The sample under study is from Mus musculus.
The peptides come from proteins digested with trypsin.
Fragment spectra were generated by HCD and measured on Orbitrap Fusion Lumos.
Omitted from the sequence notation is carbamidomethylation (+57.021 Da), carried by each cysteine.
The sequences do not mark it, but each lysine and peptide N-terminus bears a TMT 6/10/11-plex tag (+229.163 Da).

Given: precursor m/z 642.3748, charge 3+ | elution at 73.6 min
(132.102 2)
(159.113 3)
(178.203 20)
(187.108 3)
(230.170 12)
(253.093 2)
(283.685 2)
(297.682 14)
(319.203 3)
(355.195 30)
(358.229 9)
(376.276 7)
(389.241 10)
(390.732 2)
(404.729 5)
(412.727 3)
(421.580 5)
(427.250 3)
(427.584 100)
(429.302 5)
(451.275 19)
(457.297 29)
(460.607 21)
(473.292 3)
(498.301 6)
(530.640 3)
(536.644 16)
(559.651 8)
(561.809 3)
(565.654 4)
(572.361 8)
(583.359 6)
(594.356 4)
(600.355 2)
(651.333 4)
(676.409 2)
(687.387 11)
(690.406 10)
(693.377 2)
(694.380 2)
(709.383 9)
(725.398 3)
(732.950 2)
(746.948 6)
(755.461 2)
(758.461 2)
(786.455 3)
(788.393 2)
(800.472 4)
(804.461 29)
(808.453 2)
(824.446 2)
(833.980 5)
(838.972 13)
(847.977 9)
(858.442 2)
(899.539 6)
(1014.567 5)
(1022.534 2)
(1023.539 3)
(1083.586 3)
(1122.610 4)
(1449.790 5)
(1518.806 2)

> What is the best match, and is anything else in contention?
1. GAVHDVKDVLDSVL (99%)

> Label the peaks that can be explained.
y1 +L (132.102); b2 +GA (358.229); b3 +V (457.297); b4 +H (594.356); b4^2+ (297.682); b5 +D (709.383); b5^2+ (355.195); b6 +V (808.453); b6^2+ (404.729); b7^2+ +K (583.359); b9^2+ +DV (690.406); b10^2+ +L (746.948); b11^2+ +D (804.461); b12^2+ +S (847.977); y9-17^2+ (600.355); b12-18^2+ (838.972); a3 (429.302); internal DVK (572.361); internal DVKD (687.387); intact tag (230.170)
Likely also present: GTFASLSELHCDK [z=3] - y1 (376.276); y3 (651.333); b5 (693.377); y4 (788.393); b8 (1022.534)